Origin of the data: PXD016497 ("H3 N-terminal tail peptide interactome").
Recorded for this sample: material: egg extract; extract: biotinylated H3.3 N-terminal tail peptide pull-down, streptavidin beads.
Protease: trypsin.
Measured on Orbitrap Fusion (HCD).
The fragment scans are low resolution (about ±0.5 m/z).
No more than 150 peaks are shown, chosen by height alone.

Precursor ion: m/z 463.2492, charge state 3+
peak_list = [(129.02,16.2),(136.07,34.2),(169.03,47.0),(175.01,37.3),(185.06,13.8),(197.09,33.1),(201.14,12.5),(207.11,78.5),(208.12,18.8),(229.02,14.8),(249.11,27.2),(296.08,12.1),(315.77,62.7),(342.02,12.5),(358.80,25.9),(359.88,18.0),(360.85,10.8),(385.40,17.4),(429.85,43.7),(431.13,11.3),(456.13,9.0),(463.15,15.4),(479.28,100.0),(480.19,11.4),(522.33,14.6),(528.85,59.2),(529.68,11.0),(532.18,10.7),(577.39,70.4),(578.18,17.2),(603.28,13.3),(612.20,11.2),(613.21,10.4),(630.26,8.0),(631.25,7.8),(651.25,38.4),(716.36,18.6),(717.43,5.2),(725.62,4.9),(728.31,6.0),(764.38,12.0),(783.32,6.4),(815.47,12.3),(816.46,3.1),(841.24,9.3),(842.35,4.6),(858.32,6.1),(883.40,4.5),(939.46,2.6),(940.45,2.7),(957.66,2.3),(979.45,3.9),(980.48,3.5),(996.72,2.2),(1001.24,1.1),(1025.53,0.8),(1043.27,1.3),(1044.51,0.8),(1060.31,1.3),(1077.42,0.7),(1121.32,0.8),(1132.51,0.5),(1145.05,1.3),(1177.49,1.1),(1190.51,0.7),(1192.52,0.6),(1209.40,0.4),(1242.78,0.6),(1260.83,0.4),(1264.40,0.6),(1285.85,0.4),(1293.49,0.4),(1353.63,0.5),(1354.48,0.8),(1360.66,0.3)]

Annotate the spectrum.
y1 at 175.01, a2 at 207.11, y6^3 at 249.11, y5^2 at 315.77, y10^3 at 385.40, y7^2 at 429.85, b4 at 431.13, y8^2 at 479.28, y9^2 at 528.85, y10^2 at 577.39, y5-H2O at 612.20, y5 at 630.26, y11^2 at 651.25, y6-NH3 at 728.31, y7 at 858.32, y8-H2O at 939.46, y8-NH3 at 940.45, y8 at 957.66

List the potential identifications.
SFPVVLDSPRDR
Estimated confidence: 0.99

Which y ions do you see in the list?
y1, y5, y6, y7, y8, y9, y10 and y11.

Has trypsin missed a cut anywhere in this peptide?
Missed cleavage count: 1; located after R10.